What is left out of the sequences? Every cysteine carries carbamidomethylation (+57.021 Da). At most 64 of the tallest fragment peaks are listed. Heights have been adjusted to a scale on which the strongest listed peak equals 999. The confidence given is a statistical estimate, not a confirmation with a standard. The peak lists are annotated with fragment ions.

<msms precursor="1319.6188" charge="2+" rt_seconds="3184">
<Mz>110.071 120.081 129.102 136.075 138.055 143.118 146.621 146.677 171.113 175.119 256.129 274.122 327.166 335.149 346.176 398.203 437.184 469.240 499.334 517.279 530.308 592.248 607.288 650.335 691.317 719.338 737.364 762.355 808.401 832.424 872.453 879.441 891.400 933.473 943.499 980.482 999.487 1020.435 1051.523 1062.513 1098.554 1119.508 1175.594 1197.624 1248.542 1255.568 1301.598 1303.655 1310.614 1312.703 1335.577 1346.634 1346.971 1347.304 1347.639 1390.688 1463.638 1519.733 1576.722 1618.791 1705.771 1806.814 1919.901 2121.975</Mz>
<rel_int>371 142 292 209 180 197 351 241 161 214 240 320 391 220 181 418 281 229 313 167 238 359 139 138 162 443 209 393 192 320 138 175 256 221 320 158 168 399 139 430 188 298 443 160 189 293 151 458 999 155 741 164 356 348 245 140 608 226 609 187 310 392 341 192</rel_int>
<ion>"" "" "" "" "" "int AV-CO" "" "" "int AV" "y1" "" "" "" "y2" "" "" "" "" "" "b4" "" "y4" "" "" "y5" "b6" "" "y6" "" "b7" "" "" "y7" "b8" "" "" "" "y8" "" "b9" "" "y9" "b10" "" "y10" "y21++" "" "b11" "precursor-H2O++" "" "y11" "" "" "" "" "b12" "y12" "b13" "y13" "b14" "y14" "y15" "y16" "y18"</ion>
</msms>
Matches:
- KKMESDLTQ[+0.9840]LQSEVEEAVQECR | 0.99
PTMs: deamidation on Q9; Explained intensity: 57%; Bond coverage: 17 of 21; Source protein: Myosin-6 (MYH6, P13533); Position in protein: 1730-1751; Stretches of unproven order: K2-E4, S5-D6, Q19-E20

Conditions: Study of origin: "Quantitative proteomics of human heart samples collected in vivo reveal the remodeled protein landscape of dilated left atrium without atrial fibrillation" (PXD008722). In terms of species, the sample is from Homo sapiens. Sample conditions: material: right atrium biopsy; clinical group: mitral valve regurgitation; fraction: 10. Peptides were generated by digestion with trypsin. Which instrument and fragmentation? Q Exactive and HCD.